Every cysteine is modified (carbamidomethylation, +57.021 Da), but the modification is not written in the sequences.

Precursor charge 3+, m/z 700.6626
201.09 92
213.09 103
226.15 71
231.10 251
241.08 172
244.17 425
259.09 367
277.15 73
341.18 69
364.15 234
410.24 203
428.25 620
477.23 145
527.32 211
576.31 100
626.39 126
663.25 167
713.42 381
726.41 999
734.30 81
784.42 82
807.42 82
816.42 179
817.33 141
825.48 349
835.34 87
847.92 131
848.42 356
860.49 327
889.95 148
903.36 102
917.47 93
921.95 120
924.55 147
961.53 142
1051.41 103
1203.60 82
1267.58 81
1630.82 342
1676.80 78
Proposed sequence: EEFPDRM(+15.99)M(+15.99)ATFSVVPSPK
Conf.: secure, 99%
Alternatives: -
Modified residues: oxidation on M7 and oxidation on M8 | Precursor mass error: -2.1 ppm | Matched intensity: 50% | Bond coverage: 9 of 17 | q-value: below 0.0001 | Measured neutral mass: 2098.966 Da | Order not fixed by the main ion series: P4-A9, P15-S16, P17-K18
What each peak is:
244.17: y2
428.25: y4
527.32: y5
626.39: y6
713.42: y7
860.49: y8
961.53: y9
847.92: y15^2
259.09: b2
226.15: y2-18
410.24: y4-18
1630.82: y15-64
1676.80: y15-18
241.08: b2-18
231.10: a2
213.09: internal PD
734.30: internal PDRM(+15.99)M(+15.99)A
Probably co-isolated: AEYLVVPPSQVAK [z=2] - b2 201.09, b3 364.15, b4 477.23, b5 576.31, y7 726.41, y8 825.48, y9 924.55

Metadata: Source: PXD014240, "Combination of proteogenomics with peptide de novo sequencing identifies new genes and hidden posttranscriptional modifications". Taxonomy: Sordaria macrospora. Experimental condition: strain: R19027 (wild type); genotype: wild type; genome: PRJNA391581; material: mycelium; time: 7 days; medium: BMM liquid medium; method: trypsin digestion, pH 8. Digestion was done with trypsin.